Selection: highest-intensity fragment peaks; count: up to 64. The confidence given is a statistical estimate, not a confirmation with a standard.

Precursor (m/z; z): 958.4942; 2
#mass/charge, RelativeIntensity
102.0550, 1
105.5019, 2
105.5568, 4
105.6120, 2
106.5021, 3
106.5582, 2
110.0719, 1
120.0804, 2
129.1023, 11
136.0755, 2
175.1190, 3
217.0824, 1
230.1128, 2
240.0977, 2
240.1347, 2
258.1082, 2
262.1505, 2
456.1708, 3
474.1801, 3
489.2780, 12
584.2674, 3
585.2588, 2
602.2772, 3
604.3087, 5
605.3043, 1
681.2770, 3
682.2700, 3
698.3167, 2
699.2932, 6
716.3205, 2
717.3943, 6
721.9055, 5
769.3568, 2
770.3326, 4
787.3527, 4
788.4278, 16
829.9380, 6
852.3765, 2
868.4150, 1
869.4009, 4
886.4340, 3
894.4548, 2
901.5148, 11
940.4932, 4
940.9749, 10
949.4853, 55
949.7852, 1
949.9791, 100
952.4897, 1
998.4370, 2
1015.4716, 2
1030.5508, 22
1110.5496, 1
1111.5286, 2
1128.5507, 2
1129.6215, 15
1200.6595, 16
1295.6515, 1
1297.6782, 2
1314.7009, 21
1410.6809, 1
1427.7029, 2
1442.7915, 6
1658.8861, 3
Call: QESEKNAVEIALDNLSR 0.99
Modified residues: none; Precursor mass error: +4.8 ppm; Explained intensity: 87%; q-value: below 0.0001; Protein match: Conserved protein, with weak BamHI domain (Celly_2096, F0REE2); Precursor neutral mass: 1914.974 Da
Ion assignments:
  102.0550 immonium E
  175.1190 y1+
  217.0824 internal ES
  230.1128 a2+
  240.0977 b2-H2O+
  258.1082 b2+
  262.1505 y2+
  456.1708 b4-H2O+
  474.1801 b4+
  489.2780 y4+
  584.2674 b5-H2O+
  585.2588 b5-NH3+
  602.2772 b5+
  604.3087 y5+
  698.3167 b6-H2O+
  699.2932 b6-NH3+
  716.3205 b6+
  717.3943 y6+
  721.9055 y13++
  769.3568 b7-H2O+
  770.3326 b7-NH3+
  787.3527 b7+
  788.4278 y7+
  829.9380 y15++
  868.4150 b8-H2O+
  869.4009 b8-NH3+
  886.4340 b8+
  894.4548 y16++
  901.5148 y8+
  949.4853 p-H2O++
  949.9791 p-NH3++
  998.4370 b9-NH3+
  1015.4716 b9+
  1030.5508 y9+
  1110.5496 b10-H2O+
  1111.5286 b10-NH3+
  1128.5507 b10+
  1129.6215 y10+
  1200.6595 y11+
  1295.6515 b12-NH3+
  1297.6782 y12-NH3+
  1314.7009 y12+
  1410.6809 b13-NH3+
  1427.7029 b13+
  1442.7915 y13+
  1658.8861 y15+

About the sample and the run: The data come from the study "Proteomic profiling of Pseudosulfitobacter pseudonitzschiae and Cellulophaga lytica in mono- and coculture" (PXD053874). The study's record names Cellulophaga lytica and Pseudosulfitobacter pseudonitzschiae. Experimental condition: material: cells from agar colonies; medium: RMAR agar (1.2% agar). Cleavage enzyme: trypsin. The measurements used Orbitrap Exploris 480 as the mass spectrometer and HCD for fragmentation.